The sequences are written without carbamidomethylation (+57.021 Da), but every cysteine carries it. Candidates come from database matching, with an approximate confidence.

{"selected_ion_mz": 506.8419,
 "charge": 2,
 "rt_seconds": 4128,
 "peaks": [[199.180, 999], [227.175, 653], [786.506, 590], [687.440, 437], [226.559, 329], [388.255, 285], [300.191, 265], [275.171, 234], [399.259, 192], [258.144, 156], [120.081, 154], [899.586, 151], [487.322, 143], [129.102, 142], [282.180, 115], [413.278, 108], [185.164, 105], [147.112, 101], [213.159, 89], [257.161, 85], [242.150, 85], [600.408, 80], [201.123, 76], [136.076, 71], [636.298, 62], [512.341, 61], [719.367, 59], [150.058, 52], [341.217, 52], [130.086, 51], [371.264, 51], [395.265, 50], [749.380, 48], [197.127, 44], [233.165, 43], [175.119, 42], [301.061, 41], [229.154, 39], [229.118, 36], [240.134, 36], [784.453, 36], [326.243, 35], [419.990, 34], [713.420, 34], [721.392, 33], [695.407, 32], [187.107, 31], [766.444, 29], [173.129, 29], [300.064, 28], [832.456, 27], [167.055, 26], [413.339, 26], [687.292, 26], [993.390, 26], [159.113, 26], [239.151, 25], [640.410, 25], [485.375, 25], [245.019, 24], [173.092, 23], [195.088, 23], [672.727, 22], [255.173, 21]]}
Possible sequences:
1) ILVSIVIQK, 99%
Modifications: none
Formula: C48H89N11O12
Error: +0.0 ppm
Explained intensity: 76%
Bond coverage: 8 of 8
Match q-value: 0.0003
Neutral mass: 1011.669 Da
Residues the ladder does not order: none
Identified fragments: y1-H2O = 129.102; y1-NH3 = 130.086; y1 = 147.112; int(VS-CO) = 159.113; int(SI-CO) = 173.129; int(LV-CO) = 185.164; int(VS) = 187.107; a2 = 199.180; int(SI) = 201.123; int(LV) = 213.159; b2 = 227.175; int(IQ) = 242.150; y2-H2O = 257.161; y2-NH3 = 258.144; y2 = 275.171; int(LVS-H2O) = 282.180; int(LVS) = 300.191; b3 = 326.243; int(VIQ) = 341.217; y3 = 388.255; b4-H2O = 395.265; int(VSIV) = 399.259; b4 = 413.278; y4 = 487.322; y5 = 600.408; y6 = 687.440; y7 = 786.506; y8 = 899.586

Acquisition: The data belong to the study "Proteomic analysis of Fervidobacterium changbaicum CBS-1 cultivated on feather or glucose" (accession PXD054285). Sample organism: Fervidobacterium changbaicum. Sample details: strain: CBS-1; genome: CP026721. Proteins were cut into peptides with trypsin. The experiment used Orbitrap Exploris 480 as its mass spectrometer.